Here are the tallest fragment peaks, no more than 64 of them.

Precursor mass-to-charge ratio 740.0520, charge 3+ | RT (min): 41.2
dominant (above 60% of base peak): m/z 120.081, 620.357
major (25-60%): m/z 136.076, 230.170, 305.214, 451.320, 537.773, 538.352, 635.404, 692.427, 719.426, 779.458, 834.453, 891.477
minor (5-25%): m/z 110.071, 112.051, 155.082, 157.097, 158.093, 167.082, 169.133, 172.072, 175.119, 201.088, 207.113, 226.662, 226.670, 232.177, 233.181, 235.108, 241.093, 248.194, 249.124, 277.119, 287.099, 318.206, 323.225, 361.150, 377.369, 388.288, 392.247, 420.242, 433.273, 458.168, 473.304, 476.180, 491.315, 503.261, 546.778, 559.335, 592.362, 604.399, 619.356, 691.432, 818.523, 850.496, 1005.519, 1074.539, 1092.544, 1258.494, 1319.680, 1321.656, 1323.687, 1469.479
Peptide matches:
1. (tmtpro)-SVEVDGNSFEASGPSK(tmtpro) [99%]
Modified residues: a TMTpro tag on the N-terminus and a TMTpro tag on K16
Precursor mass error: -3.1 ppm
Cleavages seen: 14 of 15
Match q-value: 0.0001
Interpreted peaks: 451.320 [y1], 538.352 [y2], 635.404 [y3], 318.206 [y3^2], 692.427 [y4], 779.458 [y5], 850.496 [y6], 392.247 [b1], 491.315 [b2], 620.357 [b3], 719.426 [b4], 834.453 [b5], 891.477 [b6], 1005.519 [b7], 1092.544 [b8], 473.304 [b2-H2O], 1074.539 [b8-H2O], 592.362 [a3], 691.432 [a4], 155.082 [int. GP], 172.072 [int. GN], 201.088 [int. EA], 207.113 [int. SF-CO], 235.108 [int. SF], 249.124 [int. FE-CO], 277.119 [int. FE], 287.099 [int. DGN], 120.081 [imm. F], 305.214 [intact tag]

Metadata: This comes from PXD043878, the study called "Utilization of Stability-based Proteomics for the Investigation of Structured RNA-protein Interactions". In terms of species, the sample is from Homo sapiens. Sample details: strain: LNCaP; material: nuclear lysate. Proteolysis was carried out with trypsin. MS/MS on Orbitrap Exploris 480, fragmentation by HCD.